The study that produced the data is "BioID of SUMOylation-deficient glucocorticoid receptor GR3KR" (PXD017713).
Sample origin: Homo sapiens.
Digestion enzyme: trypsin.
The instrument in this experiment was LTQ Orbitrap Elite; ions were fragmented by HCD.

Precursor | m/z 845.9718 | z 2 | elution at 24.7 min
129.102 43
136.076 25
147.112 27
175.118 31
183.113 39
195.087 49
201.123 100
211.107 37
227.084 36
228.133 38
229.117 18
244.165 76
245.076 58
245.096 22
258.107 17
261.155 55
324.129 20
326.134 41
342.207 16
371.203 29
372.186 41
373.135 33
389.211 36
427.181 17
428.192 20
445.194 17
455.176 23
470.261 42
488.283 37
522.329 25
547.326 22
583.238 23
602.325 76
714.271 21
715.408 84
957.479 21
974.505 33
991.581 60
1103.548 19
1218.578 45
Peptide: VQESQKPPTLIPEPK
Probability: 0.90
Elemental formula: C76H127N19O24
Matched intensity: 25%
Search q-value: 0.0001
Taxon: Homo sapiens
Measured neutral mass: 1689.929 Da
Order taken from the database: V1-Q2, E3-K6, P7-I11, P12-E13
Peak assignments: 129.102 is y1-H2O, 147.112 is y1, 211.107 is b2-NH3, 228.133 is b2, 244.165 is y2, 427.181 is b4-NH3, 470.261 is y4, 522.329 is int. PPTLI, 991.581 is y9